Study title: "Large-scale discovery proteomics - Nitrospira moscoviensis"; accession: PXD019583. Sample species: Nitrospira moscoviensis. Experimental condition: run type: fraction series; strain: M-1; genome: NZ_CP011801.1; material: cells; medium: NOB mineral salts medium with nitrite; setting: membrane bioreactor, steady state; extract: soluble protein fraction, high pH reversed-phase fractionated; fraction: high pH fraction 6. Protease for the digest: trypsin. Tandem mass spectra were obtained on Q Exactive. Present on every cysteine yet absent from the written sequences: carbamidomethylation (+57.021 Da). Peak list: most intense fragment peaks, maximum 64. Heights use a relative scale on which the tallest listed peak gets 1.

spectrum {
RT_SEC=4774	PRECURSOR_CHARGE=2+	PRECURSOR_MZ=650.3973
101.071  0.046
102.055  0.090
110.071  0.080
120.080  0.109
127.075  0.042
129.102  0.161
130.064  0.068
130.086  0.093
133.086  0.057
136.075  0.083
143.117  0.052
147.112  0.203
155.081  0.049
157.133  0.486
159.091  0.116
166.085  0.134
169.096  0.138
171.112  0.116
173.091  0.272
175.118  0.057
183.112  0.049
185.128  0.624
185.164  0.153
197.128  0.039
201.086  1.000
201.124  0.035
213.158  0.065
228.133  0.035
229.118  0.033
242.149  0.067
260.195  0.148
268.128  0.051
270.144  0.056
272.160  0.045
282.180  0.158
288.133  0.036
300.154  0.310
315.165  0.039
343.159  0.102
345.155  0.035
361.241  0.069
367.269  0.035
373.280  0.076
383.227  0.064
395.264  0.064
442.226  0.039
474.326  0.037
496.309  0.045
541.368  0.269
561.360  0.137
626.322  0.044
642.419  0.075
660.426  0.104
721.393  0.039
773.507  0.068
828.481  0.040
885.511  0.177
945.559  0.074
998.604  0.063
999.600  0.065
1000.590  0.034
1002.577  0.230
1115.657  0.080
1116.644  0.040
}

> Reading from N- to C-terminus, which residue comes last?
Residue: lysine (K).

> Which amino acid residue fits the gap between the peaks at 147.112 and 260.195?
The step is 113.083; leucine or isoleucine (L/I) has residue mass 113.084 and matches it.

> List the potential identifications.
IALGGDIVSLTIK [99%]

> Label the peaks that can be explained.
y1 = 147.112, y2 = 260.195, y3 = 361.241, y4 = 474.326, y5 = 561.360, y6 = 660.426, y7 = 773.507, y9 = 945.559, y10 = 1002.577, y11 = 1115.657, b2 = 185.128, y1-18 = 129.102, y1-17 = 130.086, y6-18 = 642.419, a2 = 157.133, int LGG = 228.133, int ALG = 242.149, int LGGD = 343.159
Another precursor seems to contribute: AEVLGWTPAILK/2 at m/z 649.38, with b2 = 201.086, b3 = 300.154, y3 = 373.280, y5 = 541.368, y8 = 885.511, y9 = 998.604